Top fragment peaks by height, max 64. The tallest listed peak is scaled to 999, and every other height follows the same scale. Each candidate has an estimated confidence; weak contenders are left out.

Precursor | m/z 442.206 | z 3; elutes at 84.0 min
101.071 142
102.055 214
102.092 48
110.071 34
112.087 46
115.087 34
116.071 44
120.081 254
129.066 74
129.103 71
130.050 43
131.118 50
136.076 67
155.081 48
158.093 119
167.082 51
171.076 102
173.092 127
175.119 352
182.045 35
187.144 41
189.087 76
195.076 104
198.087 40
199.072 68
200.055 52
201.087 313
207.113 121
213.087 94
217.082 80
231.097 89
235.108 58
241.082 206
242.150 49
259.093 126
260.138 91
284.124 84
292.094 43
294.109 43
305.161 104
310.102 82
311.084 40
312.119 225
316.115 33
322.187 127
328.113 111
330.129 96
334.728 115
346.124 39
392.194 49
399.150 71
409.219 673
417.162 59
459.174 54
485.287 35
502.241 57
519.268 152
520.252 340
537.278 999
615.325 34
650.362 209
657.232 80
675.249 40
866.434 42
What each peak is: 175.119 -> y1, 322.187 -> y2, 409.219 -> y3, 537.278 -> y4, 650.362 -> y5, 866.434 -> y7, 259.093 -> b2, 330.129 -> b3, 459.174 -> b4, 675.249 -> b6, 158.093 -> y1-NH3, 305.161 -> y2-NH3, 392.194 -> y3-NH3, 519.268 -> y4-H2O, 520.252 -> y4-NH3, 260.138 -> y4-H2O^2, 241.082 -> b2-H2O, 312.119 -> b3-H2O, 657.232 -> b6-H2O, 102.055 -> a1, 231.097 -> a2, 173.092 -> int. EA-CO, 189.087 -> int. N[+0.9840]T-CO, 199.072 -> int. N[+0.9840]T-H2O, 201.087 -> int. EA, 207.113 -> int. SF-CO, 217.082 -> int. N[+0.9840]T, 235.108 -> int. SF, 242.150 -> int. LQ, 316.115 -> int. AEN[+0.9840], 328.113 -> int. EN[+0.9840]T-H2O, 346.124 -> int. EN[+0.9840]T, 417.162 -> int. AEN[+0.9840]T, 101.071 -> immonium Q, 112.087 -> immonium R-NH3, 120.081 -> immonium F
Peptide candidates:
  EEAEN[+0.9840]TLQSFR (confidence 0.99)
Molecular formula: C55H85N15O23
Calculated monoisotopic mass: 1323.5943 Da
Cleavages seen: 8 of 10
Protein's organism: Homo sapiens
Precursor neutral mass: 1323.596 Da

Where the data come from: The analysed material came from Homo sapiens. The sample: material: formalin-fixed paraffin-embedded tumor tissue; clinical group: diffuse large B-cell lymphoma; mixed: patient tumor and super-SILAC cell line standard; extract: tryptic peptides, strong anion exchange fractionation. Proteolytic enzyme: trypsin. Frag. method: HCD.